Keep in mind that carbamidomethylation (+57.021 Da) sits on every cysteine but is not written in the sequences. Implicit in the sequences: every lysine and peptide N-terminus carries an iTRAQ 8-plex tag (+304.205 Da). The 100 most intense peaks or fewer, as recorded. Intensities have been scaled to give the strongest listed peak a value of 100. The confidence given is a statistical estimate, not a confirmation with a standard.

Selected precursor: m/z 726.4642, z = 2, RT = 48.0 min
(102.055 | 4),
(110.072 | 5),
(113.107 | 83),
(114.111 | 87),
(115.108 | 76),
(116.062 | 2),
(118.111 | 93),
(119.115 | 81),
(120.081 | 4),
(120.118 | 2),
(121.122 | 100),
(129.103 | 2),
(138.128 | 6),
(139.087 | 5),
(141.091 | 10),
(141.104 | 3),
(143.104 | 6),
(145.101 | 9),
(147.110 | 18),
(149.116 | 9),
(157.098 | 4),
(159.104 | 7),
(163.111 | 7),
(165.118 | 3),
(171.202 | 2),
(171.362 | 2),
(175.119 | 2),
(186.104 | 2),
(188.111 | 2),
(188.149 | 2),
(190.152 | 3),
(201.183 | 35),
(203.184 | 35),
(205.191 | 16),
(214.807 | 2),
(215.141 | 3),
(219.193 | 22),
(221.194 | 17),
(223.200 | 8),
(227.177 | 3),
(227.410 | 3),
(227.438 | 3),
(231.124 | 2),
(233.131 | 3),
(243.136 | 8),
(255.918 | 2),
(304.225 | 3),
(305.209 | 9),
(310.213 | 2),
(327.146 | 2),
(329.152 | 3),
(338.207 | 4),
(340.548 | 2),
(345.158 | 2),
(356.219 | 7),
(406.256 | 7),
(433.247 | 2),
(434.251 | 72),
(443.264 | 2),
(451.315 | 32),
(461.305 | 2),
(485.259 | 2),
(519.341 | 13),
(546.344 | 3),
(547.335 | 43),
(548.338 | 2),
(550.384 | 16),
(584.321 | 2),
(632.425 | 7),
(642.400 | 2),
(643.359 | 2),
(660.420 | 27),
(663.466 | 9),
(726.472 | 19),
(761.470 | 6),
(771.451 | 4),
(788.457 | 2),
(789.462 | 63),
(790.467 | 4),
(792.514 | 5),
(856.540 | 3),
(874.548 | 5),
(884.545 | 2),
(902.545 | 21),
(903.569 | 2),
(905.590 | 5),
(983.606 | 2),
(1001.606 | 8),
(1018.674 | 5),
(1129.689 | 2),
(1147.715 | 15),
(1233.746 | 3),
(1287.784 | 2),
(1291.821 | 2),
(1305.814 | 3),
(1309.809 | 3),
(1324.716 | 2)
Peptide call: ELLEIVK (confidence 99%)
Mods: only the fixed ones; Molecular formula: C53[13C]14H118N14[15N]2O18; Precursor error: -5.6 ppm; Intensity explained: 70%; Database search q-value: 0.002; Neutral mass: 1450.914 Da
Labelled peaks:
  451.315 y1
  550.384 y2
  663.466 y3
  792.514 y4
  905.590 y5
  1018.674 y6
  434.251 b1
  547.335 b2
  660.420 b3
  789.462 b4
  902.545 b5
  1001.606 b6
  771.451 b4-H2O
  983.606 b6-H2O
  406.256 a1
  519.341 a2
  632.425 a3
  761.470 a4
  874.548 a5
  102.055 Imm-E
  305.209 whole tag
  113.107 tag reporter
  114.111 tag reporter
  115.108 tag reporter
  118.111 tag reporter
  119.115 tag reporter
  120.118 tag reporter
  121.122 tag reporter
  548.338 b2 isotope
  790.467 b4 isotope

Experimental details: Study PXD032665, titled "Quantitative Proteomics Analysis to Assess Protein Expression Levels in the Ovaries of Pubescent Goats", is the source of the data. The sample material stems from Capra hircus. The proteins underwent trypsin digestion. Instrument = Q Exactive HF.